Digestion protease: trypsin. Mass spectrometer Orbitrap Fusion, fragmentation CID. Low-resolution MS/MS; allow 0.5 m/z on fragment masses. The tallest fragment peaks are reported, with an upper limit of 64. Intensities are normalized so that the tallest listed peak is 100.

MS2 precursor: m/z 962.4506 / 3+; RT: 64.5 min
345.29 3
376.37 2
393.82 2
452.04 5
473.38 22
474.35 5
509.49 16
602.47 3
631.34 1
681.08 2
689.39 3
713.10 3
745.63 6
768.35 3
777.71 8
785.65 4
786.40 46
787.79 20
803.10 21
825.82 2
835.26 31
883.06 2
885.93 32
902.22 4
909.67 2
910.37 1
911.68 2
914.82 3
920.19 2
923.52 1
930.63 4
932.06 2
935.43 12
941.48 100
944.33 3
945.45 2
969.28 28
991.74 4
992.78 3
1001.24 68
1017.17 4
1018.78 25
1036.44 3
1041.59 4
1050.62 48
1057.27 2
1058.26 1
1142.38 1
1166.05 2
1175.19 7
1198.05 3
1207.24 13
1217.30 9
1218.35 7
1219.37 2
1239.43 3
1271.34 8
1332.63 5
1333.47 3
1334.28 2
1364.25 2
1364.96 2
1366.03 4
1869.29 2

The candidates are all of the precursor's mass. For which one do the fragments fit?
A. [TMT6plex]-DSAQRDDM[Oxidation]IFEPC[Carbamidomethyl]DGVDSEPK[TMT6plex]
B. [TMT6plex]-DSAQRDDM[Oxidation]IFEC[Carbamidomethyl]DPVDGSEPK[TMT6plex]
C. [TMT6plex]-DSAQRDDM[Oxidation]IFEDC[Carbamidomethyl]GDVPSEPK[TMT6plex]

Result: C, [TMT6plex]-DSAQRDDM[Oxidation]IFEDC[Carbamidomethyl]GDVPSEPK[TMT6plex]. Matched fragment ions of the b and y series: 24 for A, 23 for B and 29 for C.

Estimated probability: 99%
Labelled peaks:
* 1001.24 = b(15)^2
* 1050.62 = b(16)^2
* 786.40 = y(5)
* 885.93 = y(6)
* 835.26 = b(12)^2
* 473.38 = y(2)
* 509.49 = b(7)^2
* 1207.24 = b(19)^2
* 935.43 = y(14)^2
* 1217.30 = y(9)
* 1271.34 = y(20)^2
* 777.71 = b(11)^2
* 1218.35 = y(9) M+1
* 1332.63 = y(10)
* 452.04 = b(6)^2
* 474.35 = y(2) M+1
* 689.39 = y(4)
* 1333.47 = y(10) M+1
* 1198.05 = b(19)-18^2
* 914.82 = b(13)^2
* 713.10 = b(10)^2
* 602.47 = y(3)
* 376.37 = y(1)
* 393.82 = y(5)^2
* 631.34 = b(4)